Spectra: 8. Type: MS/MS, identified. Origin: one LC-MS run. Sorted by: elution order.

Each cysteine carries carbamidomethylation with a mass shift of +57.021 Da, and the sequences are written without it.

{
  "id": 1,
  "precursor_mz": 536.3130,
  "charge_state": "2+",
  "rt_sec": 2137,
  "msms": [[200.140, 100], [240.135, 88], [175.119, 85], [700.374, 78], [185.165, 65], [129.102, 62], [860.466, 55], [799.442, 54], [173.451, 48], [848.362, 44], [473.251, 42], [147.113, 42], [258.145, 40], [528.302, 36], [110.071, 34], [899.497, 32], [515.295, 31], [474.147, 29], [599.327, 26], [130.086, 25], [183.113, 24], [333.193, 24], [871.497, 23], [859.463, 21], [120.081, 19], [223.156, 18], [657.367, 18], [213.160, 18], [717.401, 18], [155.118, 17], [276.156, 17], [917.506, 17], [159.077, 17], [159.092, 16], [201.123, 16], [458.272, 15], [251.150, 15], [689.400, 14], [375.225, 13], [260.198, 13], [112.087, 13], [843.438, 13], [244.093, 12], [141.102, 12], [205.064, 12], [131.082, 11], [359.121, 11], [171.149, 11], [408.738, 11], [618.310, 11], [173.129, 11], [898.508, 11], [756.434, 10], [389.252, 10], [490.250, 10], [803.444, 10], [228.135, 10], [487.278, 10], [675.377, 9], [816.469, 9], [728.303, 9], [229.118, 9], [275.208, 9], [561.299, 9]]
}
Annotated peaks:
m/z 147.113: y1 +K
m/z 275.208: y2 +K
m/z 389.252: y3 +N
m/z 859.463: y8
m/z 213.160: b2 +VL
m/z 129.102: y1-H2O
m/z 130.086: y1-NH3
m/z 185.165: a2
Proposed peptide: VLGNGELNKK
Match confidence: high, 90%
Mods: none
Intensity explained: 16%
Protein's organism: Fusobacterium nucleatum

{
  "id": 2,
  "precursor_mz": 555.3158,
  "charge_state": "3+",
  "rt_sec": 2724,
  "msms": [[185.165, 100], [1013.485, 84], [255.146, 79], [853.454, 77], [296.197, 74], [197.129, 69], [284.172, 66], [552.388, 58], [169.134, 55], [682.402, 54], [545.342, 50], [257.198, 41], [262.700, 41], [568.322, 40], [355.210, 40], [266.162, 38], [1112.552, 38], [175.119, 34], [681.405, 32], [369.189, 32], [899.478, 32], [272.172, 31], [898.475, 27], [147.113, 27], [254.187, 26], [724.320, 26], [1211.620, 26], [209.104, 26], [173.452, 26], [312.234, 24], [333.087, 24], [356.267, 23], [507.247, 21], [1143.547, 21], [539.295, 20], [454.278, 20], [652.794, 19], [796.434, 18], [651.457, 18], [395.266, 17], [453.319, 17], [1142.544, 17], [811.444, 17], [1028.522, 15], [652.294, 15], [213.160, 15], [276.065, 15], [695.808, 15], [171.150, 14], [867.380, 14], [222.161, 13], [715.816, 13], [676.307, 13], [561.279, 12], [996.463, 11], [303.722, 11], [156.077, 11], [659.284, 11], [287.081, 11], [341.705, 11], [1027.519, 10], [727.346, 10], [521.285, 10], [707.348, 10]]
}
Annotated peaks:
m/z 147.113: y1 +K
m/z 284.172: y2 +H
m/z 355.210: y3 +A
m/z 454.278: y4 +V
m/z 568.322: y5 +N
m/z 681.405: y6 +L
m/z 796.434: y7 +D
m/z 853.454: y8 +G
m/z 1013.485: y9 +C
m/z 507.247: y9^2
m/z 1112.552: y10 +V
m/z 1211.620: y11 +V
m/z 257.198: b2 +KK
m/z 453.319: b4 +PV
m/z 552.388: b5 +V
m/z 651.457: b6 +V
m/z 266.162: y2-H2O
m/z 996.463: y9-NH3
m/z 296.197: int(PVV)
m/z 333.087: int(CGD)
m/z 395.266: int(PVVV)
Proposed peptide: KKPVVVCGDLNVAHK
Match confidence: very high, 99%
Mods: only the fixed ones
Intensity explained: 42%
Protein's organism: Fusobacterium nucleatum

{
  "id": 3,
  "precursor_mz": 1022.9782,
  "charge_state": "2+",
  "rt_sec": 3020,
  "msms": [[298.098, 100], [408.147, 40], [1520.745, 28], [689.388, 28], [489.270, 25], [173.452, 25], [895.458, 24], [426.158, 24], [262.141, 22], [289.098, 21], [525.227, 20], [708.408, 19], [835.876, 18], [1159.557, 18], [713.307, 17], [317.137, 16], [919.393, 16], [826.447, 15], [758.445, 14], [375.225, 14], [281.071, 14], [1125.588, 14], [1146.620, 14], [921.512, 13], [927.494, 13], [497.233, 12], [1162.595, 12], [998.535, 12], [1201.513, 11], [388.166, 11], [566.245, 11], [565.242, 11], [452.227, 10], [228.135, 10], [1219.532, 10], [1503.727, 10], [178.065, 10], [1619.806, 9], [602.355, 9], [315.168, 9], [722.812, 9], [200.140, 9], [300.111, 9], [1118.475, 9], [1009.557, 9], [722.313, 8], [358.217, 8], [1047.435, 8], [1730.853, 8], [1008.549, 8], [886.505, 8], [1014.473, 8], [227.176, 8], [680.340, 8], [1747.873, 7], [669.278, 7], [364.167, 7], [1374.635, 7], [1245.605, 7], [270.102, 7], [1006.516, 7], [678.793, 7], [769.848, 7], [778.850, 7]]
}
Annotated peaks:
m/z 262.141: y2 +DK
m/z 375.225: y3 +I
m/z 489.270: y4 +N
m/z 602.355: y5 +I
m/z 689.388: y6 +S
m/z 826.447: y7 +H
m/z 927.494: y8 +T
m/z 998.535: y9 +A
m/z 1520.745: y14
m/z 1619.806: y15 +V
m/z 1747.873: y16 +Q
m/z 298.098: b2 +HC
m/z 426.158: b3 +Q
m/z 525.227: b4 +V
m/z 669.278: b6 +GS
m/z 1047.435: b9 +SYQ
m/z 1118.475: b10 +A
m/z 1219.532: b11 +T
m/z 678.793: b12^2 +H
m/z 722.313: b13^2 +S
m/z 778.850: b14^2 +I
m/z 835.876: b15^2 +N
m/z 680.340: y12-NH3^2
m/z 1503.727: y14-NH3
m/z 1730.853: y16-NH3
m/z 408.147: b3-H2O
m/z 1201.513: b11-H2O
m/z 713.307: b13-H2O^2
m/z 769.848: b14-H2O^2
m/z 270.102: a2
m/z 497.233: a4
m/z 1014.473: precursor-NH3^2
m/z 200.140: int(QV-CO)
m/z 228.135: int(QV)
m/z 289.098: int(CQ)
m/z 315.168: int(SIN)
m/z 388.166: int(CQV)
m/z 452.227: int(HSIN)
m/z 722.812: b13^2 13C
Proposed peptide: HCQVGSSYQATHSINIDK
Match confidence: very high, 99%
Mods: only the fixed ones
Intensity explained: 66%
Protein's organism: Fusobacterium nucleatum

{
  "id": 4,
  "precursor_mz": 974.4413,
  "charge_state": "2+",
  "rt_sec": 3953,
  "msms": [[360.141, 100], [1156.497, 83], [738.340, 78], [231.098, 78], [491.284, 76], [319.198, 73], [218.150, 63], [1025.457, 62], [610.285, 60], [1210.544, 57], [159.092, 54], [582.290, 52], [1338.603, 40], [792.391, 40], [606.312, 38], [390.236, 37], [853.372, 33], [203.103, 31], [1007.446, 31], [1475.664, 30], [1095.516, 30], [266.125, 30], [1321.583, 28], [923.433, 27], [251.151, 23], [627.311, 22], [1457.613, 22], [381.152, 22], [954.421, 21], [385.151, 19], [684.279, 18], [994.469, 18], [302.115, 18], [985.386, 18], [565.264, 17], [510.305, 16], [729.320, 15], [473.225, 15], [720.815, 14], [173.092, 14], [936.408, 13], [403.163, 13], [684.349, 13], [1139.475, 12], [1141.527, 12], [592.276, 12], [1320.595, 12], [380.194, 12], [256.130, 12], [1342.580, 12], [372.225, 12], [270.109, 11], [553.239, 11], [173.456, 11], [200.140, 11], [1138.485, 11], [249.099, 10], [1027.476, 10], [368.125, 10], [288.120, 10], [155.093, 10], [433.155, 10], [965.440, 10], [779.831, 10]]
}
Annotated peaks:
m/z 218.150: y2 +AK
m/z 319.198: y3 +T
m/z 390.236: y4 +A
m/z 491.284: y5 +T
m/z 606.312: y6 +D
m/z 792.391: y7 +W
m/z 923.433: y8 +M
m/z 994.469: y9 +A
m/z 1095.516: y10 +T
m/z 1210.544: y11 +D
m/z 1338.603: y12 +Q
m/z 1475.664: y13 +H
m/z 231.098: b2 +TE
m/z 360.141: b3 +E
m/z 473.225: b4 +L
m/z 610.285: b5 +H
m/z 738.340: b6 +Q
m/z 853.372: b7 +D
m/z 954.421: b8 +T
m/z 1025.457: b9 +A
m/z 1156.497: b10 +M
m/z 1342.580: b11 +W
m/z 1457.613: b12 +D
m/z 779.831: b13^2 +T
m/z 200.140: y2-H2O
m/z 372.225: y4-H2O
m/z 1320.595: y12-H2O
m/z 1321.583: y12-NH3
m/z 592.276: b5-H2O
m/z 936.408: b8-H2O
m/z 1007.446: b9-H2O
m/z 1138.485: b10-H2O
m/z 1139.475: b10-NH3
m/z 203.103: a2
m/z 582.290: a5
m/z 965.440: precursor-H2O^2
m/z 173.092: int(TA)
m/z 251.151: int(LH)
m/z 266.125: int(HQ)
m/z 270.109: int(DTA-H2O)
m/z 288.120: int(DTA)
m/z 302.115: int(WD)
m/z 380.194: int(ELH)
m/z 381.152: int(HQD)
m/z 385.151: int(WDT-H2O)
m/z 403.163: int(WDT)
m/z 433.155: int(MWD)
m/z 159.092: W immonium
Proposed peptide: TEELHQDTAMWDTATAK
Match confidence: very high, 99%
Mods: none
Intensity explained: 88%
Protein's organism: Fusobacterium nucleatum

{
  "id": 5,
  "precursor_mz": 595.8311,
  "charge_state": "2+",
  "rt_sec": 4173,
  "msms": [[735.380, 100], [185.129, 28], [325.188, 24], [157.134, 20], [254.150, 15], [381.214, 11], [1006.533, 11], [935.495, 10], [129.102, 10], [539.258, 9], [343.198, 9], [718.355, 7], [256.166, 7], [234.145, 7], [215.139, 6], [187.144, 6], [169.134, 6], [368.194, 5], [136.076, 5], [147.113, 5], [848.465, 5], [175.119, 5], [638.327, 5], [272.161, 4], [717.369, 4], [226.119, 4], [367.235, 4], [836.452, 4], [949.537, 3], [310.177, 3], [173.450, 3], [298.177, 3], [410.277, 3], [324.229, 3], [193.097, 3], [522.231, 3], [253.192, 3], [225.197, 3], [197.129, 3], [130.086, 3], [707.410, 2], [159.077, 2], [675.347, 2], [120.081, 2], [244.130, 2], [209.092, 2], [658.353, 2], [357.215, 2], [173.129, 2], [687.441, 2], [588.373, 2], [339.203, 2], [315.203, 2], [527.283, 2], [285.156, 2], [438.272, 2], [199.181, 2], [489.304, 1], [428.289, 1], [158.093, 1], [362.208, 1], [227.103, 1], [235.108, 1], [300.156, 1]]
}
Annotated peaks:
m/z 175.119: y1 +R
m/z 539.258: y5
m/z 638.327: y6 +V
m/z 735.380: y7 +P
m/z 368.194: y7^2
m/z 848.465: y8 +I
m/z 935.495: y9 +S
m/z 1006.533: y10 +A
m/z 185.129: b2 +AL
m/z 256.166: b3 +A
m/z 343.198: b4 +S
m/z 158.093: y1-NH3
m/z 522.231: y5-NH3
m/z 717.369: y7-H2O
m/z 718.355: y7-NH3
m/z 325.188: b4-H2O
m/z 438.272: b5-H2O
m/z 157.134: a2
m/z 315.203: a4
m/z 159.077: int(AS)
m/z 169.134: int(PV-CO)
m/z 197.129: int(PV)
m/z 254.150: int(PVG)
m/z 272.161: int(LAS)
m/z 298.177: int(SIP)
m/z 367.235: int(IPVG)
m/z 136.076: Y immonium
Proposed peptide: ALASIPVGGSYR
Match confidence: very high, 99%
Mods: none
Intensity explained: 73%
Protein's organism: Fusobacterium nucleatum

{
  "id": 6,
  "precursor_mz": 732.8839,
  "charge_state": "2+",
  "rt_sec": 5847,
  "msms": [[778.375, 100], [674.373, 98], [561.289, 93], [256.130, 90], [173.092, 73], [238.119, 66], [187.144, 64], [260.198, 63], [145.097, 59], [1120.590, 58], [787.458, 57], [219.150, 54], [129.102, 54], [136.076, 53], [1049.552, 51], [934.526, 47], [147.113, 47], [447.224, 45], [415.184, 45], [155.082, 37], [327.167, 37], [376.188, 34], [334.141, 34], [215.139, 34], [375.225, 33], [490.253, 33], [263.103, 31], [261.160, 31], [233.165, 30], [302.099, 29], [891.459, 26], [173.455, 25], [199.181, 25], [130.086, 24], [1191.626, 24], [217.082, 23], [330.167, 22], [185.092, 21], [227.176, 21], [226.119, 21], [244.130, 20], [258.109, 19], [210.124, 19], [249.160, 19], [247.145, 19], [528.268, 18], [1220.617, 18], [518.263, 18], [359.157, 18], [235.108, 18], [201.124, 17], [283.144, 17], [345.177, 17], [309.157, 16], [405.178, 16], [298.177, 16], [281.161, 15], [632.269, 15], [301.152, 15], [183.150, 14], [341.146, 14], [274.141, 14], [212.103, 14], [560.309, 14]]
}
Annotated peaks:
m/z 147.113: y1 +K
m/z 260.198: y2 +L
m/z 375.225: y3 +D
m/z 490.253: y4 +D
m/z 561.289: y5 +A
m/z 674.373: y6 +I
m/z 787.458: y7 +I
m/z 934.526: y8 +F
m/z 1049.552: y9 +D
m/z 1120.590: y10 +A
m/z 1191.626: y11 +A
m/z 173.092: b2 +AT
m/z 274.141: b3 +T
m/z 345.177: b4 +A
m/z 129.102: y1-H2O
m/z 130.086: y1-NH3
m/z 155.082: b2-H2O
m/z 256.130: b3-H2O
m/z 327.167: b4-H2O
m/z 145.097: a2
m/z 199.181: int(II-CO)
m/z 226.119: int(TAA-H2O)
m/z 227.176: int(II)
m/z 233.165: int(FI-CO)
m/z 235.108: int(DF-CO)
m/z 244.130: int(TAA)
m/z 258.109: int(AAD)
m/z 261.160: int(FI)
m/z 263.103: int(DF)
m/z 302.099: int(ADD)
m/z 334.141: int(ADF)
m/z 359.157: int(TAAD)
m/z 376.188: int(DFI)
m/z 405.178: int(AADF)
m/z 415.184: int(IADD)
Proposed peptide: ATTAADFIIADDLK
Match confidence: very high, 99%
Mods: none
Intensity explained: 63%
Protein's organism: Fusobacterium nucleatum
Looks chimeric with: FVSELLPSFNADK, charge 2, m/z 733.88; its peaks: b2 247.145, y4 447.224, y7 778.375, y8 891.459, y11 1220.617

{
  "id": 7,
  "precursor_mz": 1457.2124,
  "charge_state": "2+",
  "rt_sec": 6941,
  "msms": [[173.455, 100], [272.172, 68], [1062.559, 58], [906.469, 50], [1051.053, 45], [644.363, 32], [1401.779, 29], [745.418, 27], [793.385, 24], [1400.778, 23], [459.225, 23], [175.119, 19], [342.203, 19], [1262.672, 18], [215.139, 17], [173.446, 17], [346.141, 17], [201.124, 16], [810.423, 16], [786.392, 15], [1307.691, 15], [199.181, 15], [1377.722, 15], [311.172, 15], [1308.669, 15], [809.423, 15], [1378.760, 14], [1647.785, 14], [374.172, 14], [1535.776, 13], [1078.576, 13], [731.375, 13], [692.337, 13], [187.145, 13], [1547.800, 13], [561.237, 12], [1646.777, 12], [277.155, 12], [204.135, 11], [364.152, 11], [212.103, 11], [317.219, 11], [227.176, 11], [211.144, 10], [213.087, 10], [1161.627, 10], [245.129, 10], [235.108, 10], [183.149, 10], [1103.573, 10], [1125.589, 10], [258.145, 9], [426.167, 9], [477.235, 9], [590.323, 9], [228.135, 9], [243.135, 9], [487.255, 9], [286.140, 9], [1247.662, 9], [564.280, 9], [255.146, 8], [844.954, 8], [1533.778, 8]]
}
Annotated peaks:
m/z 175.119: y1 +R
m/z 272.172: y2 +P
m/z 564.280: y4 +YE
m/z 692.337: y5 +Q
m/z 793.385: y6 +T
m/z 906.469: y7 +L
m/z 1062.559: y9 +GV
m/z 1161.627: y10 +V
m/z 1262.672: y11 +T
m/z 1547.800: y14 +GID
m/z 227.176: b2 +II
m/z 342.203: b3 +D
m/z 590.323: b5 +FT
m/z 255.146: y2-NH3
m/z 199.181: a2
m/z 258.145: int(SGI)
m/z 286.140: int(GID)
m/z 346.141: int(DFT-H2O)
m/z 364.152: int(DFT)
m/z 477.235: int(IDFT)
Proposed peptide: IIDFTLTNCSNSGIDTVGVLTQYEPR
Match confidence: high, 90%
Mods: only the fixed ones
Intensity explained: 35%
Protein's organism: Fusobacterium nucleatum

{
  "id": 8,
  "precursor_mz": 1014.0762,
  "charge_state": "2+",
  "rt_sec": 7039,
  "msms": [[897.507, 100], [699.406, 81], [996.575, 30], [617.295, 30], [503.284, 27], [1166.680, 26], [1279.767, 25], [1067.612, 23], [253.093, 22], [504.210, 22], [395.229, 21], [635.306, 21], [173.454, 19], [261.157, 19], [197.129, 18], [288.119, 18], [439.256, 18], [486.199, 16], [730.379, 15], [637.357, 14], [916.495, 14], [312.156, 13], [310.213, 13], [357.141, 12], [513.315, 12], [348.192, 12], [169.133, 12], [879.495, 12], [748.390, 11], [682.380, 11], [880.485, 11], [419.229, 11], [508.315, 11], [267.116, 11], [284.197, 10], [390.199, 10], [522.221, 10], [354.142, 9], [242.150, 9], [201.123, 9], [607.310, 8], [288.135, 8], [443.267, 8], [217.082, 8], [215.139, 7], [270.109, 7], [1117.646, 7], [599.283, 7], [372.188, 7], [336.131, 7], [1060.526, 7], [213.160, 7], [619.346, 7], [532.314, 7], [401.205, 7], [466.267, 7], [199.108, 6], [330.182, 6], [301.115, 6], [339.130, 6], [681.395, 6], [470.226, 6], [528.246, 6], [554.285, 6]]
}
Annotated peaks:
m/z 261.157: y2 +NK
m/z 390.199: y3 +E
m/z 503.284: y4 +L
m/z 699.406: y6 +PV
m/z 897.507: y8 +PT
m/z 996.575: y9 +V
m/z 1067.612: y10 +A
m/z 1166.680: y11 +V
m/z 1279.767: y12 +I
m/z 201.123: b2 +IS
m/z 401.205: b4 +EA
m/z 635.306: b6 +SF
m/z 748.390: b7 +I
m/z 372.188: y3-H2O
m/z 681.395: y6-H2O
m/z 682.380: y6-NH3
m/z 879.495: y8-H2O
m/z 880.485: y8-NH3
m/z 312.156: b3-H2O
m/z 470.226: b5-H2O
m/z 617.295: b6-H2O
m/z 730.379: b7-H2O
m/z 607.310: a6
m/z 169.133: int(VP-CO)
m/z 197.129: int(VP)
m/z 199.108: int(PT)
m/z 213.160: int(IV)
m/z 217.082: int(SE)
m/z 270.109: int(SEA-H2O)
m/z 284.197: int(IVA)
m/z 288.119: int(SEA)
m/z 310.213: int(PVL)
m/z 330.182: int(SFI-H2O)
m/z 348.192: int(SFI)
m/z 395.229: int(VPTP)
m/z 419.229: int(ASFI)
m/z 439.256: int(PVLE)
m/z 508.315: int(PTPVL)
m/z 637.357: int(PTPVLE)
Proposed peptide: ISEASFIIVAVPTPVLENK
Match confidence: very high, 99%
Mods: none
Intensity explained: 73%
Protein's organism: Fusobacterium nucleatum

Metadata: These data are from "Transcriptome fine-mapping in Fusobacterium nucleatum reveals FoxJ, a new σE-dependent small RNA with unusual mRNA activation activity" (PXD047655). The sample material stems from Fusobacterium nucleatum subsp. nucleatum ATCC 23726. Experimental condition: strain: ATCC 23726; material: cells; genome: NZ_CP028109.1. Cleaved with trypsin. Instrument = Orbitrap Fusion; fragmentation = HCD.